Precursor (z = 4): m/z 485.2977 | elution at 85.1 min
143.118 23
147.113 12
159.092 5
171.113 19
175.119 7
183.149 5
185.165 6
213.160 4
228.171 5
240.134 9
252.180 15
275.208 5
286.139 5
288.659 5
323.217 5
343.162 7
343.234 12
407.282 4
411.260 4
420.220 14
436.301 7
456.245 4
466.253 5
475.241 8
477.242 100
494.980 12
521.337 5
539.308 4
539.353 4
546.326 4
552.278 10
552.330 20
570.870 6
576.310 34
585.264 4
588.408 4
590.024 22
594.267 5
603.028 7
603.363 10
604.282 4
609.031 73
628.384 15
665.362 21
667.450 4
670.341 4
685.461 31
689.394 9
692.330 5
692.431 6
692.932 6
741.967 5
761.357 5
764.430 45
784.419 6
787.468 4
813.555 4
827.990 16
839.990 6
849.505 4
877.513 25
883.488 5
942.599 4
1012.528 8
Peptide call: LGLGDVKDVVEKPTIVKK
Posterior probability: 0.99
Modifications: none
Molecular formula: C88H156N22O26
Theoretical neutral mass: 1937.1561 Da
Error: +2.9 ppm
Explained intensity: 46%
Protein: Regulator of chromosome condensation (Rcc1, P25171)
Precursor neutral mass: 1937.162 Da
Residues whose order the peaks leave open: G4-D5, T14-V16
Assigned peaks: 609.031 y17+++ | 685.461 y6 | 143.118 a2 | 590.024 y16+++ | 552.330 y15+++ | 171.113 b2 | 827.990 y15++ | 628.384 y11++ | 343.234 y6++ | 494.980 y13+++ | 147.113 y1 | 343.162 int(GLGD) | 692.932 y12++ iso1 | 570.870 y10++ | 692.431 y12++ | 185.165 int(IV-CO) | 741.967 y13++ | 228.171 int(VK) | 275.208 y2 | 521.337 y9++ | 286.139 int(LGD) | 942.599 y8 | 667.450 y6-H2O | 213.160 int(IV) | 539.353 int(PTIVK) | 411.260 int(PTIV) | 813.555 y7 | 456.245 b5 | 407.282 y7++ | 588.408 y5
Likely also present: SVIHDIVLVGGSTR/3 at m/z 484.94, with 175.119 y1 | 420.220 y4 | 477.242 y5 | 552.278 b5 | 576.310 y6 | 665.362 b6 | 689.394 y7 | 764.430 b7 | 877.513 b8

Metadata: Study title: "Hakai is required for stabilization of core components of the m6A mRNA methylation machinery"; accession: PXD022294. Organism of origin: Drosophila melanogaster. Sample conditions: strain: S2R+; material: cells; silac mix: Hakai knockdown (heavy) vs lacZ control knockdown (light), forward. Peptides were generated by digestion with trypsin. For these measurements the instrument was Q Exactive Plus and fragmentation was done by HCD.